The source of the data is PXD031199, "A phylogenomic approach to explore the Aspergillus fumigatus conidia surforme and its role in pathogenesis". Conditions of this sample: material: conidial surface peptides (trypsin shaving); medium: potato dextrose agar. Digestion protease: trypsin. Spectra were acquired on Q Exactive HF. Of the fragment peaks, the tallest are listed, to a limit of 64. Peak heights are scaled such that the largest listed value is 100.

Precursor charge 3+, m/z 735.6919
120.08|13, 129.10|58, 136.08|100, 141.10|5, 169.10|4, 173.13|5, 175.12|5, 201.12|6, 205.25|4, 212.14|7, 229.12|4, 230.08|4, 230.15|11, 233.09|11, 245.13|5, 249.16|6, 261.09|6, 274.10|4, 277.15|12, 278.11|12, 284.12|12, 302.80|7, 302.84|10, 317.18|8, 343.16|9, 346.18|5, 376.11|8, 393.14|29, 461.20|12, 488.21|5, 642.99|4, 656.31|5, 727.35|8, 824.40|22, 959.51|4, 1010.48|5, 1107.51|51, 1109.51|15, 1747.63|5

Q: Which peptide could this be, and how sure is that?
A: YNDLYLSTKPGEPAYFGNR [99%]

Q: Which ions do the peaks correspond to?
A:
120.08 F immonium
136.08 Y immonium
141.10 internal PA-CO
169.10 internal PA
173.13 internal LS-CO
175.12 y1
201.12 internal LS
212.14 internal TK-H2O
229.12 internal DL
230.08 internal ND
230.15 internal TK
249.16 internal LY-CO
261.09 b2-NH3
277.15 internal LY
278.11 b2
284.12 internal PGE
317.18 internal STK
343.16 internal NDL
346.18 y3
376.11 b3-NH3
393.14 b3
461.20 internal EPAY
488.21 b4-H2O
656.31 y5
727.35 y6
824.40 y7
1010.48 y9
1107.51 y10

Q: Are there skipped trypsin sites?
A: No.

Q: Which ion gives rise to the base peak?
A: The ion at m/z 136.08 is Y immonium, corresponding to the immonium ion of tyrosine.